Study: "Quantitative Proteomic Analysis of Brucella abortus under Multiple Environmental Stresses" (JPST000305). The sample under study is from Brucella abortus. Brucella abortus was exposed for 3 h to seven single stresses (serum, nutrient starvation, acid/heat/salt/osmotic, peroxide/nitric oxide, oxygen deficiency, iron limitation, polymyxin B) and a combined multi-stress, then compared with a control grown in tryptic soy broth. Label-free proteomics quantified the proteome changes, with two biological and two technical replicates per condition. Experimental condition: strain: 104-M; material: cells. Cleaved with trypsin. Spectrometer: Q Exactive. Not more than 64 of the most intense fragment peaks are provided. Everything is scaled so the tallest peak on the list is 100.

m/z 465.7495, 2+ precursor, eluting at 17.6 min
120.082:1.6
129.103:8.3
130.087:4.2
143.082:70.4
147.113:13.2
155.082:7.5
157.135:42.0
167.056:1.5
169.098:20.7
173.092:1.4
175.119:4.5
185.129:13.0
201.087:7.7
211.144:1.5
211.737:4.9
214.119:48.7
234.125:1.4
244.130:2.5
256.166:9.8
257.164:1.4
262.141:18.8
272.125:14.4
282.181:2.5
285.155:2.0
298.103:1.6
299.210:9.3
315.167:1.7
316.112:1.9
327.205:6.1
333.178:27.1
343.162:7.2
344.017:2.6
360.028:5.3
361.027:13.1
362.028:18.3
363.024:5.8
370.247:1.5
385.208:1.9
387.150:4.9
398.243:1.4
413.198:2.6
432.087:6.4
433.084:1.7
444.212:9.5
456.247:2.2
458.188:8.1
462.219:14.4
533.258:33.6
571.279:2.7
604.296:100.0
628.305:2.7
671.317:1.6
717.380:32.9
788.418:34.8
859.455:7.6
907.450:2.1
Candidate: AAAIAAEADK 0.99
Error: +2.8 ppm; Backbone bonds with an ion: 9 of 9; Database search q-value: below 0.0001; Protein: Glycine dehydrogenase (decarboxylating) (gcvP, P62920); Protein positions: 387-396; Taxon: Brucella abortus; Measured neutral mass: 929.484 Da
Ions assigned:
y1+: 147.113
y2+: 262.141
y3+: 333.178
y4+: 462.219
y5+: 533.258
y6+: 604.296
y7+: 717.380
y8+: 788.418
y9+: 859.455
b2+: 143.082
b3+: 214.119
b4+: 327.205
b5+: 398.243
y1-H2O+: 129.103
y1-NH3+: 130.087
y2-H2O+: 244.130
y3-H2O+: 315.167
y4-H2O+: 444.212
a4+: 299.210
a5+: 370.247
int(AI-CO): 157.135
int(AE-CO): 173.092
int(AI): 185.129
int(AE): 201.087
int(AAI): 256.166
int(AAE): 272.125
int(AAEA): 343.162
int(IAAE): 385.208
int(AEAD): 387.150